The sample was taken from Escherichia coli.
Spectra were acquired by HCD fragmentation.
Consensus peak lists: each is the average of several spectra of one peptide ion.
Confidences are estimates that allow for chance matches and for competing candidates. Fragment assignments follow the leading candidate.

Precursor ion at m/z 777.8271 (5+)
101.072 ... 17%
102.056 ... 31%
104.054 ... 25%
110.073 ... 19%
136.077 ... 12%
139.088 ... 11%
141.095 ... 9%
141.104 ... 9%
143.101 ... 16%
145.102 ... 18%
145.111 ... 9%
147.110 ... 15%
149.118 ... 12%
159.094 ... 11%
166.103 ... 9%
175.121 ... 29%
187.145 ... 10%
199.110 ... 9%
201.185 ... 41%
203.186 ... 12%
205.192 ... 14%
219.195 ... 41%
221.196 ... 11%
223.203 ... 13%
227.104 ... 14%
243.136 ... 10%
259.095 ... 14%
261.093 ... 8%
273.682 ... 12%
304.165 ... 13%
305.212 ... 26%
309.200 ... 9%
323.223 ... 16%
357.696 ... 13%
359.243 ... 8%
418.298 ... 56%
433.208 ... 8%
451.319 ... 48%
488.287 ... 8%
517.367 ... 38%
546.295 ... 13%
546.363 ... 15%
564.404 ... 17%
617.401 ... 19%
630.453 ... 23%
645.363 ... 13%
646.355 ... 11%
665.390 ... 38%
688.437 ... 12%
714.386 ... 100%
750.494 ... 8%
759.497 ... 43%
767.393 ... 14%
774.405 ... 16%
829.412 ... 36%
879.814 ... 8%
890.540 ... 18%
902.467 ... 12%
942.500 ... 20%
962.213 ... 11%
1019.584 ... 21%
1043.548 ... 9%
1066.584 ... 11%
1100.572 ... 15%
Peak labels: y(1)+ +R = 175.121, y(2)+ +E = 304.165, y(3)+ +E = 433.208, y(4)+ +L = 546.295, y(5)+ +V = 645.363, y(6)+ +E = 774.405, y(7)+ +Q = 902.467, y(25)+++ = 1066.584, b(1)+ +[iTRAQ8plex]-L = 418.298, b(2)+ +Q = 546.363, b(3)+ +A = 617.401, b(4)+ +A = 688.437, b(21)+++ = 962.213, imm(Q) = 101.072, imm(E) = 102.056, tag ion = 305.212
Match: [iTRAQ8plex]-LQAAPEEDLRPTLTGK[iTRAQ8plex]PLSEEVQEVLEER
Est. probability: 99%
Also possible: none
Elemental formula: C155[13C]14H282N44[15N]2O57; Theoretical neutral mass: 3884.0992 Da; Explained intensity: 25%; Bonds covered: 12 of 28; Residues the ladder does not order: P5-E21